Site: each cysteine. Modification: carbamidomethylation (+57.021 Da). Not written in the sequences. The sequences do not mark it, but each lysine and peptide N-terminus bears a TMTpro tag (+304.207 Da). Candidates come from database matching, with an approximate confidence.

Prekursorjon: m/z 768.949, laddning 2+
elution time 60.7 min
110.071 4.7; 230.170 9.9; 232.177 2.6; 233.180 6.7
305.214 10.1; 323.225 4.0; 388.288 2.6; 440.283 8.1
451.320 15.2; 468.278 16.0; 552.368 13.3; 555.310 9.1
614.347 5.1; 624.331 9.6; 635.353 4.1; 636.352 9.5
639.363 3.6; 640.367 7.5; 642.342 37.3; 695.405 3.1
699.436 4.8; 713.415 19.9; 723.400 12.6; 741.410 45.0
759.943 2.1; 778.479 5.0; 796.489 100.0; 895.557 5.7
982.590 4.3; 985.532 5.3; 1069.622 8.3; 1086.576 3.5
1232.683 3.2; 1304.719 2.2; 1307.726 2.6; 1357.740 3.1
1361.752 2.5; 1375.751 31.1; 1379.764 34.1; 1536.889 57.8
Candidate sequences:
  YSSVPFTK (0.99)
Formula: C60[13C]14H115N11[15N]4O19 | Share of listed intensity explained: 74% | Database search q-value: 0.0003 | Protein's organism: Rattus norvegicus | Neutral mass: 1535.883 Da
Peak assignments: 305.214 intact tag, 440.283 a1, 451.320 y1, 468.278 b1, 552.368 y2, 555.310 b2, 614.347 a3, 624.331 b3-H2O, 642.342 b3, 699.436 y3, 713.415 a4, 723.400 b4-H2O, 741.410 b4, 759.943 prec-H2O++, 778.479 y4-H2O, 796.489 y4, 895.557 y5, 982.590 y6, 985.532 b6, 1069.622 y7, 1086.576 b7, 1536.889 prec

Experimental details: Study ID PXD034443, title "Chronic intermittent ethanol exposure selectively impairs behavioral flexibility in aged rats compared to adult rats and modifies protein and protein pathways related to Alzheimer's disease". Organism: Rattus norvegicus. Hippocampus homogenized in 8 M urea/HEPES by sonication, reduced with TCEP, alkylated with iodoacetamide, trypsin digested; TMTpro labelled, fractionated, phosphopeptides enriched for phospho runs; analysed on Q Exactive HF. The proteins underwent trypsin digestion. Mass spectrometer: Q Exactive HF.